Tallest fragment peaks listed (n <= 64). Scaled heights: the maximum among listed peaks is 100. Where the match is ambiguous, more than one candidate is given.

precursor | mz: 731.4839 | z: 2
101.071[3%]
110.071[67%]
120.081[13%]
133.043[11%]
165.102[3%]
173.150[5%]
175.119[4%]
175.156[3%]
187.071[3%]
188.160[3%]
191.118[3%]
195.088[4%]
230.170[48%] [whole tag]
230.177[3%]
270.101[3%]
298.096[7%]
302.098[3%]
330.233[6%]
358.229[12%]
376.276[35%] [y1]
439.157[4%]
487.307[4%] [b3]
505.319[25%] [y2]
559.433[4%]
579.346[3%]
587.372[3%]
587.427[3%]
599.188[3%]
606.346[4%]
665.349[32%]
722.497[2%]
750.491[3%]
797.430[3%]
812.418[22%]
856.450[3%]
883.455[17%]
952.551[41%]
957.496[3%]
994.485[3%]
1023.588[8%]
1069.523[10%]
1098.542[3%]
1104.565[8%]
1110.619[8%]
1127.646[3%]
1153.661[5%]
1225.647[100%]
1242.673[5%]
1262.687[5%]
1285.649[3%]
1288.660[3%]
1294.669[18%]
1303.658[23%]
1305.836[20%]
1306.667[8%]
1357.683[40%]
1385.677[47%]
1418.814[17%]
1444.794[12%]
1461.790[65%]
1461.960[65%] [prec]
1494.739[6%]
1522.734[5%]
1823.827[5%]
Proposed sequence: (+229.16)-SVAK(+229.16)LEK(+229.16)
Est. probability: 0.85
Could also be: other, 0.15
Elemental formula: C58[13C]12H123N12[15N]3O17
Precursor error: -0.2 ppm
Cleavages seen: 3 of 6
Precursor neutral mass: 1460.953 Da

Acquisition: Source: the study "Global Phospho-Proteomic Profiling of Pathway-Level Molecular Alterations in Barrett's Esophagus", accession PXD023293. The sample originates from Homo sapiens. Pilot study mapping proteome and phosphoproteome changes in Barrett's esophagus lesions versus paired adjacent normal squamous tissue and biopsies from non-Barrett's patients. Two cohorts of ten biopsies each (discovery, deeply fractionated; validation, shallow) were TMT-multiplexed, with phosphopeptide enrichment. Sample details: material: esophageal biopsy; multiplexed: Barrett's esophagus, paired adjacent normal and non-Barrett's control biopsies. Digestion enzyme: trypsin. The instrument in this experiment was Q Exactive HF-X. Peaks come from MaxQuant's processed lists, in which most multiply charged fragments are given as 1+.